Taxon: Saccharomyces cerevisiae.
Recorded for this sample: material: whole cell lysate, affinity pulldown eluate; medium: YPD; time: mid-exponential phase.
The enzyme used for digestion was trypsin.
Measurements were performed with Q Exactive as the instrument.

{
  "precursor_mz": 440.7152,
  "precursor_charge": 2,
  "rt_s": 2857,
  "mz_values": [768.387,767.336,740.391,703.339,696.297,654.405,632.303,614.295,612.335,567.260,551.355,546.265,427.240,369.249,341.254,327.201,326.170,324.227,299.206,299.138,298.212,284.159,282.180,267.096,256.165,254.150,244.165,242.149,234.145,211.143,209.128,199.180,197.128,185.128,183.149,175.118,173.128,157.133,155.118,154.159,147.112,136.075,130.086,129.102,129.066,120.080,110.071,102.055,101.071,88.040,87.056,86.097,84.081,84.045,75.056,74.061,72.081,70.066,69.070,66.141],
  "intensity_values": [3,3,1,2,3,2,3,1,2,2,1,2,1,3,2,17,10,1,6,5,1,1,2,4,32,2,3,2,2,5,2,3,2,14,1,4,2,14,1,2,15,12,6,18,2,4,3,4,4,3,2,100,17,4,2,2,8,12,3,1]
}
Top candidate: LAEWM[Oxidation]SK
Estimated probability: 99%
PTMs: oxidation on M5; Formula: C39H61N9O12S; Calculated mass: 879.4160 Da; Source protein: L-2-aminoadipate reductase (LYS2, P07702); Residues: 496-502; Species: Saccharomyces cerevisiae; Neutral mass: 879.416 Da; Order taken from the database: W4-M5
Fragment matches:
imm. E-H2O: 84.045
imm. K-NH3: 84.081
imm. L/I: 86.097
imm. E: 102.055
y1-H2O+: 129.102
y1-NH3+: 130.086
y1+: 147.112
a2+: 157.133
b2+: 185.128
y2+: 234.145
y4+: 567.260
y5-CH4SO+: 632.303
y5+: 696.297
y6-CH4SO+: 703.339
y6+: 767.336